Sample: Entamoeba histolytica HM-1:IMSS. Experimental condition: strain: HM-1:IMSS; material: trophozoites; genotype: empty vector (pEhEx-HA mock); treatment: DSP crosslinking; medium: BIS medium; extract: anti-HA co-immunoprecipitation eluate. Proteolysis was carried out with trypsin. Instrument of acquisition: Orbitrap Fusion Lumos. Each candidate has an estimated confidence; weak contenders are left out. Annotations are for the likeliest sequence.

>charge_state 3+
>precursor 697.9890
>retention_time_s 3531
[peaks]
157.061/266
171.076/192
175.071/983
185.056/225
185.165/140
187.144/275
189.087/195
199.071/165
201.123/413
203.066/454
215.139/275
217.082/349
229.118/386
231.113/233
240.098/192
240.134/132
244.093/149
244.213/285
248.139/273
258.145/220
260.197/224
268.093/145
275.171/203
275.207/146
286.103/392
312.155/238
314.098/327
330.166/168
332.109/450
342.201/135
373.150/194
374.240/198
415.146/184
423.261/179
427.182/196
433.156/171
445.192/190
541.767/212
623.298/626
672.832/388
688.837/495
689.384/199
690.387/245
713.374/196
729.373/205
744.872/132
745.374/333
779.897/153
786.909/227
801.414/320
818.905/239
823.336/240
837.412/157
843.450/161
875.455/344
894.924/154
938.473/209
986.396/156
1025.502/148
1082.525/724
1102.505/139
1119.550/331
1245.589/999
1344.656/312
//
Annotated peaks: 260.20 (y2); 423.26 (y3); 801.41 (y6); 938.47 (y7); 1025.50 (y8); 1082.53 (y9); 541.77 (y9^2+); 1245.59 (y10); 623.30 (y10^2+); 1344.66 (y11); 672.83 (y11^2+); 729.37 (y12^2+); 779.90 (y13^2+); 837.41 (y14^2+); 894.92 (y15^2+); 203.07 (b2); 185.06 (b2-18); 286.10 (b3-18); 175.07 (a2); 171.08 (int(ST-18)); 187.14 (int(TL-28)); 189.09 (int(ST)); 199.07 (int(TD-18)); 215.14 (int(TL)); 217.08 (int(TD)); 312.16 (int(DTL-18)); 314.10 (int(TDD-18)); 330.17 (int(DTL)); 332.11 (int(TDD)); 433.16 (int(TDDT)); 445.19 (int(DDTL))
Candidate sequences:
1. DSTDDTLVYGSHSYQYLK [0.99]
Modified residues: none
Molecular formula: C92H134N22O34
Theoretical neutral mass: 2090.9433 Da
Matched intensity: 57%
Protein: Peptidase C1A papain C-terminal domain-containing protein (EHI_127030, C4LWX8)
Location: 271-288
Protein's organism: Entamoeba histolytica
Neutral mass: 2090.945 Da
Order not fixed by the main ion series: D1-S2, S13-Q15, L17-K18